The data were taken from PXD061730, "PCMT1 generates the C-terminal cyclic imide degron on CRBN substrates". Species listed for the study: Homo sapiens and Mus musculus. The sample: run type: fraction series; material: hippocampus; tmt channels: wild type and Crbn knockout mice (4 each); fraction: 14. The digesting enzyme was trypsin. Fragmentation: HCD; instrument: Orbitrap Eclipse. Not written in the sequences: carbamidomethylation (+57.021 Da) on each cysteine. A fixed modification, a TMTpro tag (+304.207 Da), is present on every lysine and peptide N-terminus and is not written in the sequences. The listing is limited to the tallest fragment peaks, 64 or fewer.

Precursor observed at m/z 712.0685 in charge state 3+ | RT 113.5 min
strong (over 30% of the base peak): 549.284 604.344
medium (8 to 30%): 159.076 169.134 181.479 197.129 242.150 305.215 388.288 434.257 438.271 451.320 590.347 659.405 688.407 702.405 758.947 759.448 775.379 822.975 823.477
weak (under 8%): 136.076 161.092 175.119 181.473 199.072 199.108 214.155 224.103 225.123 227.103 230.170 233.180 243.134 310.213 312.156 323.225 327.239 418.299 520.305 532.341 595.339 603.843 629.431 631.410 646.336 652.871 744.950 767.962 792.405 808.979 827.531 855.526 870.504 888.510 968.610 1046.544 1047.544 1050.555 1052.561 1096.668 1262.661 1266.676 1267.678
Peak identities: [(604.34, "b5 2+"), (549.28, "b2"), (702.41, "b7 2+"), (197.13, "internal PV"), (305.22, "whole tag"), (169.13, "internal PV-CO"), (759.45, "b8 2+ 13C"), (758.95, "b8 2+"), (823.48, "b9 2+ 13C"), (659.41, "internal PEK"), (775.38, "b4"), (242.15, "internal LQ"), (438.27, "internal PVLQ"), (434.26, "b1"), (822.98, "b9 2+"), (159.08, "internal SA"), (310.21, "internal PVL"), (595.34, "b5-H2O 2+"), (161.09, "y2"), (214.16, "internal LQ-CO"), (227.10, "internal PE"), (652.87, "b6 2+"), (646.34, "b3"), (243.13, "internal IE"), (225.12, "internal IE-H2O"), (855.53, "internal PEKPV"), (968.61, "internal PEKPVL"), (629.43, "internal KPV"), (199.11, "internal PE-CO")]
Assignment: EDPEKPVLQIESAA
Confidence: near certain, 99%
Modifications: only the fixed ones
Calculated monoisotopic mass: 2133.1814 Da
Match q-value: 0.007
Protein match: Caveolae-associated protein 3 (Cavin3, Q91VJ2)
Protein positions: 247-260
Order not fixed by the main ion series: I10-S12